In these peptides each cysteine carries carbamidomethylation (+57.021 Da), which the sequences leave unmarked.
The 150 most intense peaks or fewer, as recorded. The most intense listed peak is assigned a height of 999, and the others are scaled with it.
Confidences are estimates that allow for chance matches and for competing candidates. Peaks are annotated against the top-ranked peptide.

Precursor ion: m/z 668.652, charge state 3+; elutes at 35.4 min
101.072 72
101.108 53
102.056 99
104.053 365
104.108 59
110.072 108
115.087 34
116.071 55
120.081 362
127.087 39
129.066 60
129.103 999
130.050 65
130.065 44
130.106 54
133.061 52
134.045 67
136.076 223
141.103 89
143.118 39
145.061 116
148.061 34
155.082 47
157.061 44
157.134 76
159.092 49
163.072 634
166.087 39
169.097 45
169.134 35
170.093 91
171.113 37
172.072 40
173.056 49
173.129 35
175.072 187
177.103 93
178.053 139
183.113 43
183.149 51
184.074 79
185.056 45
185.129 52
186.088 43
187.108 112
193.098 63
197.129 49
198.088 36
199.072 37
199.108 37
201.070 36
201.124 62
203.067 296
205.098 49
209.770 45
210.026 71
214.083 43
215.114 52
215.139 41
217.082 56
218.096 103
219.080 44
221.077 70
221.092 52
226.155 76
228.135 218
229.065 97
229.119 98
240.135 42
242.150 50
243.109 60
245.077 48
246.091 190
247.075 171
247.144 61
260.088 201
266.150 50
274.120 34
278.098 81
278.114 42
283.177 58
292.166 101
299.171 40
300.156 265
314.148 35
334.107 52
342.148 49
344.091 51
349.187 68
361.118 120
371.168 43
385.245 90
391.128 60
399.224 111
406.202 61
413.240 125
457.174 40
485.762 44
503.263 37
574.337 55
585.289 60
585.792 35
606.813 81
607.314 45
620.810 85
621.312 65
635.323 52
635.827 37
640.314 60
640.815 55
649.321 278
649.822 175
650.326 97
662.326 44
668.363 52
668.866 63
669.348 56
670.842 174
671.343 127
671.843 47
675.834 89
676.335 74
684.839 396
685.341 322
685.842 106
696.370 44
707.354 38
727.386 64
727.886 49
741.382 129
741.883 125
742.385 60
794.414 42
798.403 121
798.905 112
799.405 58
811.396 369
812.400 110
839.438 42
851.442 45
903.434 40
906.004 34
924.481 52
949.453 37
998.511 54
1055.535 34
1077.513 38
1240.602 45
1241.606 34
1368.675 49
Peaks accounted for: {"163.072": "y2+ +SG", "278.098": "y3+ +D", "292.166": "b2+ +KY", "349.187": "b3+ +G", "574.337": "b5+ +PK", "794.414": "b7+ +GY", "851.442": "b8+ +G", "998.511": "b9+ +F", "1055.535": "b10+ +G", "585.289": "b12++ +GG", "1240.602": "b13+ +A", "620.810": "b13++", "649.321": "b14++ +G", "1368.675": "b15+ +A", "684.839": "b15++", "741.382": "b16++ +L", "798.403": "b17++ +N", "145.061": "y2-H2O+", "260.088": "y3-H2O+", "391.128": "y4-H2O+", "640.314": "b14-H2O++", "675.834": "b15-H2O++", "101.108": "a1+", "172.072": "int(GGG)", "186.088": "int(GGA)", "242.150": "int(GAL)", "243.109": "int(GGGA)", "278.114": "int(GYG)", "283.177": "int(GPK)", "299.171": "int(ALN)", "334.107": "int(MDS)", "361.118": "int(NMD)", "503.263": "int(PKGYG)", "650.326": "int(PKGYGF)", "104.053": "immonium M", "120.081": "immonium F", "136.076": "immonium Y", "585.792": "b12++ isotope", "621.312": "b13++ isotope", "640.815": "b14-H2O++ isotope", "649.822": "b14++ isotope", "676.335": "b15-H2O++ isotope", "685.341": "b15++ isotope", "685.842": "b15++ 2nd isotope", "741.883": "b16++ isotope", "742.385": "b16++ 2nd isotope", "798.905": "b17++ isotope", "799.405": "b17++ 2nd isotope", "1241.606": "b13+ isotope"}
Proposed sequence: KYGPKGYGFGGGAGALNMDSG
Match confidence: 99%
Formula: C88H130N24O28S
Cleavages seen: 15 of 20
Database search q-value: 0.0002
Order not shown by the fragments: K1-Y2, P4-K5, G6-Y7, S20-G21

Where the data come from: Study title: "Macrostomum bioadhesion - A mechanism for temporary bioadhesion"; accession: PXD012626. The sample was prepared from Macrostomum lignano. The sample: strain: DV1; material: tail tissue; extract: deglycosylated. Enzyme used for proteolysis: Lys-N. These are HCD spectra acquired on Q Exactive.